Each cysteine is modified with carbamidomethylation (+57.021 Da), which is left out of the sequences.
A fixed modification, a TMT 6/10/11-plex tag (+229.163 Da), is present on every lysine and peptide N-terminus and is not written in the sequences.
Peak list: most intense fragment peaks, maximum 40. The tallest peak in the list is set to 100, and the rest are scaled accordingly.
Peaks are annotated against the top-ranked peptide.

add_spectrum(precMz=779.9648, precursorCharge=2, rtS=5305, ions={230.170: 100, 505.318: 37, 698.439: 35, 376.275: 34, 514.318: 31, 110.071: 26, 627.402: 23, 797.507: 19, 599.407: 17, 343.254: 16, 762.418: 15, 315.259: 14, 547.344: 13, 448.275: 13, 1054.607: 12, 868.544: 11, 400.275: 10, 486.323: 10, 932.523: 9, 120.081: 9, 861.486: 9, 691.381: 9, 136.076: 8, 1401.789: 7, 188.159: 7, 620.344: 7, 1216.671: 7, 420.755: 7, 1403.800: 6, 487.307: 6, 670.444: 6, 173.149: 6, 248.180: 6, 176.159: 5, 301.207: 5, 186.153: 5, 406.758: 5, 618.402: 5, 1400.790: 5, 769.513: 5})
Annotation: {"230.170": "whole tag", "315.259": "a1", "343.254": "b1", "376.275": "y1", "400.275": "b2", "486.323": "a3", "487.307": "y2-H2O", "505.318": "y2", "514.318": "b3", "599.407": "a4", "620.344": "y3", "627.402": "b4", "670.444": "a5", "691.381": "y4", "698.439": "b5", "762.418": "y5", "769.513": "a6", "797.507": "b6", "861.486": "y6", "868.544": "b7", "932.523": "y7", "1054.607": "b9", "1216.671": "y10"}
Best match: LGNLAVAADEK, 0.99
Modifications: only the fixed ones
Calculated monoisotopic mass: 1557.9132 Da
Cleavages seen: 10 of 10
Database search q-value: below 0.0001
Species: Mus musculus
Stretches of unproven order: none

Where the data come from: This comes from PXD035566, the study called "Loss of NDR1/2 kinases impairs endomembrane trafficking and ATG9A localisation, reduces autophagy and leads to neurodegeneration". The sample is from Mus musculus. Digestion was done with trypsin. The measurements used Orbitrap Eclipse as the mass spectrometer and HCD for fragmentation.